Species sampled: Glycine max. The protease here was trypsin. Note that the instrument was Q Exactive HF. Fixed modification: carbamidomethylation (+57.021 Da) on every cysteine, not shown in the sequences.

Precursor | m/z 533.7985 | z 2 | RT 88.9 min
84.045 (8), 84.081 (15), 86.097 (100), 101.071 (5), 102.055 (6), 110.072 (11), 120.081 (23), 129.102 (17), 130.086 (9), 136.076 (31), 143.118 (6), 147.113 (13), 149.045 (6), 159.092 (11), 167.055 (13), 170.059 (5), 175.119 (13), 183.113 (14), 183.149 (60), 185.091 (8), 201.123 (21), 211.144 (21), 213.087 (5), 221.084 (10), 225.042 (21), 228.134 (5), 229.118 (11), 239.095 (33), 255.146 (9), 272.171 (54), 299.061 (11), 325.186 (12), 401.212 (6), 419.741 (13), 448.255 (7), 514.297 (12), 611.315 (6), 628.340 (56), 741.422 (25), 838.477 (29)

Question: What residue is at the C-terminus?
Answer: Arginine, written R.

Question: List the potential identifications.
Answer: LDPLNLEPR
Reliability: 99%

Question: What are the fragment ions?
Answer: imm. E-H2O = 84.045, imm. L/I = 86.097, imm. E = 102.055, y1 = 175.119, internal PL-CO = 183.149, internal DP-CO = 185.091, a2 = 201.123, internal PL = 211.144, internal DP = 213.087, internal LN = 228.134, b2 = 229.118, y2-NH3 = 255.146, y2 = 272.171, internal PLN = 325.186, y3 = 401.212, y7(2+) = 419.741, y4 = 514.297, y5-NH3 = 611.315, y5 = 628.340, y6 = 741.422, y7 = 838.477

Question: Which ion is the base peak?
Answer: m/z 86.097 = imm. L/I; the immonium ion of leucine or isoleucine.

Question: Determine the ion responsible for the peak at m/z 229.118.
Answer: m/z 229.118: b2, the first 2 residues (LD), charge 1+.

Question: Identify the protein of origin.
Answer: 2-oxoglutarate dehydrogenase, mitochondrial (LOC100786978, I1JDR2), residues 146 to 154; number of other genes with the same peptide: 1.

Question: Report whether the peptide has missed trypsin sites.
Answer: None were missed.